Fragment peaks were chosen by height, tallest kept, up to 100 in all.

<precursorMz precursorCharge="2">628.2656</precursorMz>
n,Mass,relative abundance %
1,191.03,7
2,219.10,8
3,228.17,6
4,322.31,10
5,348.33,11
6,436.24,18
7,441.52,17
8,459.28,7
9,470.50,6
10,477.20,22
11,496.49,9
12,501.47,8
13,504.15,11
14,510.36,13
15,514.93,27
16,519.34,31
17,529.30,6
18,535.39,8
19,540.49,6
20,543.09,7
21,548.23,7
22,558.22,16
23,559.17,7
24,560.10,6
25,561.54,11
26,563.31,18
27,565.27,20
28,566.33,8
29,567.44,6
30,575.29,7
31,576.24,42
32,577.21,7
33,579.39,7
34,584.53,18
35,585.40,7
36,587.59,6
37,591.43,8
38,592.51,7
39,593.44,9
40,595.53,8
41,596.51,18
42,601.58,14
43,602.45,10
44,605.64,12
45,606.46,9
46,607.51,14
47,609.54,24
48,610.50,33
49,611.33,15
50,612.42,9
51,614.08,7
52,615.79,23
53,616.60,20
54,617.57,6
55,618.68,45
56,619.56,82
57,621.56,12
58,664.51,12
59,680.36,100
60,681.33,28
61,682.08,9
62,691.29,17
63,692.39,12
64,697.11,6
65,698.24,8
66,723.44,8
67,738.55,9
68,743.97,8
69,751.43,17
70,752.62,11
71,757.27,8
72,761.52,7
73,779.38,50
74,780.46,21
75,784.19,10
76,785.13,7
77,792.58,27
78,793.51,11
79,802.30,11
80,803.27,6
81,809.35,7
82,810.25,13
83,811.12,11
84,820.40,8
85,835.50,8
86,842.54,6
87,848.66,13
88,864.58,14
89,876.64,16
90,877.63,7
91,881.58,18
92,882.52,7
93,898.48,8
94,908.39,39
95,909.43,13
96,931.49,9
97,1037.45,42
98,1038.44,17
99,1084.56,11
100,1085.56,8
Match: SMEEVDENFR [0.99]
Calculated monoisotopic mass: 1254.5187 Da
Mass error: -1.6 ppm
Share of listed intensity explained: 43%
Cleavages seen: 7 of 9
Neutral mass: 1254.517 Da
What each peak is: a2 = 191.03; b2 = 219.10; y2 = 322.31; y3 = 436.24; b4-H2O = 459.28; b4 = 477.20; y8 2+ = 519.34; b5-H2O = 558.22; b5-H2O 13C = 559.17; y4 = 565.27; y4 13C = 566.33; b5 = 576.24; b5 13C = 577.21; parent-H2O 2+ = 619.56; y5 = 680.36; y5 13C = 681.33; b6 = 691.29; y6 = 779.38; y6 13C = 780.46; b7-H2O = 802.30; b7-H2O 13C = 803.27; b7 = 820.40; y7 = 908.39; y7 13C = 909.43; y8 = 1037.45; y8 13C = 1038.44

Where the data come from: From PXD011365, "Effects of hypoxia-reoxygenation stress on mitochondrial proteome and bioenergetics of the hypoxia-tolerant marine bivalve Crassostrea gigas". The sample was taken from Magallana gigas. Recorded for this sample: material: gill mitochondria; extract: phosphoprotein-enriched mitochondrial proteins. Digestion of the proteins employed trypsin. Expect fragment mass errors of up to 0.5 m/z.